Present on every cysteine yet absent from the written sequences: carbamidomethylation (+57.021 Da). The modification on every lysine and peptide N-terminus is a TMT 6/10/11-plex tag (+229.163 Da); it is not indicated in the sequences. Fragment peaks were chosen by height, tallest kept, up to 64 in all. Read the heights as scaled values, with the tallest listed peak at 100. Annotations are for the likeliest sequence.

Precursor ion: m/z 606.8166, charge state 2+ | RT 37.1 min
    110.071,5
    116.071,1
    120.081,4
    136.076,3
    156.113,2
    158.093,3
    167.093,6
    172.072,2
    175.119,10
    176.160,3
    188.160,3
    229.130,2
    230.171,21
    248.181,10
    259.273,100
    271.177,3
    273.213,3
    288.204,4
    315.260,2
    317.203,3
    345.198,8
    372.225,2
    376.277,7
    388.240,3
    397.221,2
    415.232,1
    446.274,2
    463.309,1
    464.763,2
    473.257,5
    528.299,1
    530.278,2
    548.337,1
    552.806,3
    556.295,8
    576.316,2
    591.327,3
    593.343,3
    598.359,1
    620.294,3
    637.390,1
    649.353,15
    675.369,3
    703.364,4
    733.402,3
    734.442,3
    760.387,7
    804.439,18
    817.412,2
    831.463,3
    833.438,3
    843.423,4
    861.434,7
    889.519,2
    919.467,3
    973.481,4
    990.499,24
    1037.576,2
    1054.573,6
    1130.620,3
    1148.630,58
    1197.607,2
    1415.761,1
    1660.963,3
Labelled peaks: 175.119 [y1 +R], 288.204 [y2 +L], 446.274 [y4 +GT], 593.343 [y5 +F], 345.198 [b1 +D], 473.257 [b3 +AG], 620.294 [b4 +M[Oxidation]], 158.093 [y1-NH3], 271.177 [y2-NH3], 372.225 [y3-NH3], 576.316 [y5-NH3], 733.402 [y7-CH4SO], 804.439 [y8-CH4SO], 556.295 [b4-CH4SO], 703.364 [b5-CH4SO], 760.387 [b6-CH4SO], 861.434 [b7-CH4SO], 317.203 [a1], 388.240 [a2], 120.081 [F immonium], 230.171 [whole tag]
Interpretation: DAGM[Oxidation]FGTLR (90%)
Elemental formula: C49[13C]4H86N13[15N]O16S; Precursor mass error: +1.2 ppm; Bond coverage: 6 of 8; From protein: Surfactin synthase subunit 2 (srfAB, Q04747); Protein positions: 714-722; Taxon: Bacillus subtilis; Observed mass: 1211.619 Da

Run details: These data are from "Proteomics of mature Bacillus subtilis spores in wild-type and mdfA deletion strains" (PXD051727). The sample was taken from Bacillus subtilis PY79. Recorded for this sample: strain: PY79; material: mature spores; extract: high pH reversed-phase peptide fraction; fraction: 4. Enzyme used for proteolysis: trypsin. For these measurements the instrument was Orbitrap Fusion.